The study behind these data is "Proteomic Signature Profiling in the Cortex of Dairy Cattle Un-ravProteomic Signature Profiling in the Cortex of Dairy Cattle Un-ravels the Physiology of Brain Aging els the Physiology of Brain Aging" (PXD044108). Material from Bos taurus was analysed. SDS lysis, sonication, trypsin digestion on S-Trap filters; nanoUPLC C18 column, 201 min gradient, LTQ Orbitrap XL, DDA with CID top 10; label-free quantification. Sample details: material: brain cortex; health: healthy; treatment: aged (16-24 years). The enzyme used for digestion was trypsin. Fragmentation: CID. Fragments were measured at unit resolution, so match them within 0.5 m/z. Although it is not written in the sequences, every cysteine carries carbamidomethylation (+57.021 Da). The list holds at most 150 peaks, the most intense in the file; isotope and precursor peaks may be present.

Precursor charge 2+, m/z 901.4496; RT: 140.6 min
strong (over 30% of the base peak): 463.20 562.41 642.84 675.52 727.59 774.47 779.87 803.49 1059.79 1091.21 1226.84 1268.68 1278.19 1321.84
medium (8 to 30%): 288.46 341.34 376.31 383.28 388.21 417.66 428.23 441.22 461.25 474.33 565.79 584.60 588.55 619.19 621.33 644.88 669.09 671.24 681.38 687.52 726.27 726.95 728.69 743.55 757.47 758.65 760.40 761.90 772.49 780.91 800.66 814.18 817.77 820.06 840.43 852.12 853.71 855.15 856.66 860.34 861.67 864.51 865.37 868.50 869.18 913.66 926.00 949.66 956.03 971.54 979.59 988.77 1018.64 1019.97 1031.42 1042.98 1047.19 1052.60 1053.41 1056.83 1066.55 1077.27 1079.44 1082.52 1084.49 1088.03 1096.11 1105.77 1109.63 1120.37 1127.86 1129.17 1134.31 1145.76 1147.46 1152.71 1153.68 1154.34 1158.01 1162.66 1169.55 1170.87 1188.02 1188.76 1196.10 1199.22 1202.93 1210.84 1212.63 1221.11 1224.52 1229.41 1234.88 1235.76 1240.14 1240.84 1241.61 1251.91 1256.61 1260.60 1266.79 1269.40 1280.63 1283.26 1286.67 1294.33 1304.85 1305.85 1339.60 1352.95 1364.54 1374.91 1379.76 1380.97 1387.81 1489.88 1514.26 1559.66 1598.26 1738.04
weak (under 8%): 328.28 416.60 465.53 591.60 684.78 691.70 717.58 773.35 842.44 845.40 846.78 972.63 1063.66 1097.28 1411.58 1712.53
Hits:
1. SPQDWEATLVLVGCAR (almost certain)
Modified residues: only the fixed ones | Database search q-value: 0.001
Marked peaks:
m/z 463.20: y4
m/z 562.41: y5
m/z 675.52: y6
m/z 774.47: y7
m/z 988.77: y9
m/z 1059.79: y10
m/z 1188.76: y11
m/z 1374.91: y12
m/z 1489.88: y13
m/z 428.23: b4
m/z 743.55: b6
m/z 1240.84: b11
m/z 388.21: y3-18
m/z 726.27: b6-17
m/z 1109.63: b10-18
m/z 1321.84: b12-18
m/z 1379.76: b13-17